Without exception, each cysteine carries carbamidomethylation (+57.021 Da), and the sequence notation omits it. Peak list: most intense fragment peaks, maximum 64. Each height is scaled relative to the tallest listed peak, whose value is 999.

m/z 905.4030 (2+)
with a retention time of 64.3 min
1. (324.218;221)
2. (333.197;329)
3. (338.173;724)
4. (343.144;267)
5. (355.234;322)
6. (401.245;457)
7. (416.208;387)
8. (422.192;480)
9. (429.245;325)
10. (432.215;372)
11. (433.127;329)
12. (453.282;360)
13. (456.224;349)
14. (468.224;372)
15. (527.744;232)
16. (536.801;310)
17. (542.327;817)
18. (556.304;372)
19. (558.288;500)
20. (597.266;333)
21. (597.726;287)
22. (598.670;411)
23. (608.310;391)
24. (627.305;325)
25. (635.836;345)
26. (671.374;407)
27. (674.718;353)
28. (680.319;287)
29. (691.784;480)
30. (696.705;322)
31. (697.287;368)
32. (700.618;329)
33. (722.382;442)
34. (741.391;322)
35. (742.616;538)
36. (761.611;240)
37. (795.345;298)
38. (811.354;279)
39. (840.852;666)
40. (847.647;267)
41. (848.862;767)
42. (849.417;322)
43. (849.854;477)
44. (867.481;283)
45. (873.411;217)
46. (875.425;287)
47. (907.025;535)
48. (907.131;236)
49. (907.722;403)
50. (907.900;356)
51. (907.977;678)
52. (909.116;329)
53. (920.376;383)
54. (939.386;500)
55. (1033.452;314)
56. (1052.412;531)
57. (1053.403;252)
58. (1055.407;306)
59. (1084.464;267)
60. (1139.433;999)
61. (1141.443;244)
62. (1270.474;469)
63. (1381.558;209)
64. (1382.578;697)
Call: LPAFLESDCYFEYR
Certainty: 90%
Theoretical neutral mass: 1808.8080 Da; Mass error: -9.1 ppm; Matched intensity: 21%; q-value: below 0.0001; Neutral mass: 1808.791 Da; Residues whose order the peaks leave open: P2-F4, D8-C9, Y10-R14
Interpreted peaks:
1. (324.218;221) "?"
2. (333.197;329) "?"
3. (338.173;724) "?"
4. (343.144;267) "?"
5. (355.234;322) "?"
6. (401.245;457) "?"
7. (416.208;387) "?"
8. (422.192;480) "?"
9. (429.245;325) "b4"
10. (432.215;372) "?"
11. (433.127;329) "?"
12. (453.282;360) "?"
13. (456.224;349) "?"
14. (468.224;372) "?"
15. (527.744;232) "?"
16. (536.801;310) "?"
17. (542.327;817) "b5"
18. (556.304;372) "?"
19. (558.288;500) "internal-PAFLE"
20. (597.266;333) "y4-NH3"
21. (597.726;287) "?"
22. (598.670;411) "?"
23. (608.310;391) "?"
24. (627.305;325) "?"
25. (635.836;345) "?"
26. (671.374;407) "b6"
27. (674.718;353) "?"
28. (680.319;287) "?"
29. (691.784;480) "?"
30. (696.705;322) "?"
31. (697.287;368) "?"
32. (700.618;329) "?"
33. (722.382;442) "?"
34. (741.391;322) "?"
35. (742.616;538) "?"
36. (761.611;240) "?"
37. (795.345;298) "?"
38. (811.354;279) "?"
39. (840.852;666) "?"
40. (847.647;267) "?"
41. (848.862;767) "y13²⁺"
42. (849.417;322) "?"
43. (849.854;477) "?"
44. (867.481;283) "?"
45. (873.411;217) "?"
46. (875.425;287) "?"
47. (907.025;535) "?"
48. (907.131;236) "?"
49. (907.722;403) "?"
50. (907.900;356) "?"
51. (907.977;678) "?"
52. (909.116;329) "?"
53. (920.376;383) "?"
54. (939.386;500) "?"
55. (1033.452;314) "b9"
56. (1052.412;531) "y7"
57. (1053.403;252) "?"
58. (1055.407;306) "?"
59. (1084.464;267) "?"
60. (1139.433;999) "y8"
61. (1141.443;244) "?"
62. (1270.474;469) "?"
63. (1381.558;209) "y10"
64. (1382.578;697) "?"

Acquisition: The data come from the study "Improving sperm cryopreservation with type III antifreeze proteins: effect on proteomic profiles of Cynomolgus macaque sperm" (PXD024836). The sample: organism: Macaca fascicularis; material: sperm. Enzyme used for proteolysis: trypsin. The experiment used timsTOF Pro as its mass spectrometer.